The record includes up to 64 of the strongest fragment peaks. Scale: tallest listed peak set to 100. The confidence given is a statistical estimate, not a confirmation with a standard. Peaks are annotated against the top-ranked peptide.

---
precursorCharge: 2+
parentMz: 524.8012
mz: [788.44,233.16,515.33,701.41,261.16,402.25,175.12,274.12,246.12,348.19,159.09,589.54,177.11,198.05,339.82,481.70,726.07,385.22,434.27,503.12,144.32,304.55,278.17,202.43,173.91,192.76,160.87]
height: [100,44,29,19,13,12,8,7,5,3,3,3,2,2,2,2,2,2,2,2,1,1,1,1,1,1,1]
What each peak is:
ion	m/z
y1+ +R	175.12
y3+ +LN	402.25
y4+ +I	515.33
y5+ +W	701.41
y6+ +S	788.44
b2+ +FL	261.16
b3+ +S	348.19
y3-NH3+	385.22
a2+	233.16
int SW-CO	246.12
int SW	274.12
imm(W)	159.09
Top hit: FLSWILNR - very strong, 99%
Formula: C51H77N13O11 | Monoisotopic mass: 1047.5866 Da | Precursor error: +1.2 ppm | Intensity explained: 91% | Source protein: Asparagine--tRNA ligase, cytoplasmic (Nars1, Q8BP47) | Position in protein: 534-541 | Species: Mus musculus | Precursor neutral mass: 1047.588 Da | Residues the ladder does not order: F1-L2, L6-N7

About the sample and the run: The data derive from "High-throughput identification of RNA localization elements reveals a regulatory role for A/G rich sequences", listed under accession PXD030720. This sample is of Mus musculus origin. Sample details: material: RNA pull-down eluate from differentiated neuronal cell lysate; extract: desthiobiotinylated RNA affinity purification. Proteolysis was carried out with trypsin. Instrument for these spectra: Q Exactive HF. The software merged each recognised isotope cluster into one peak at charge 1.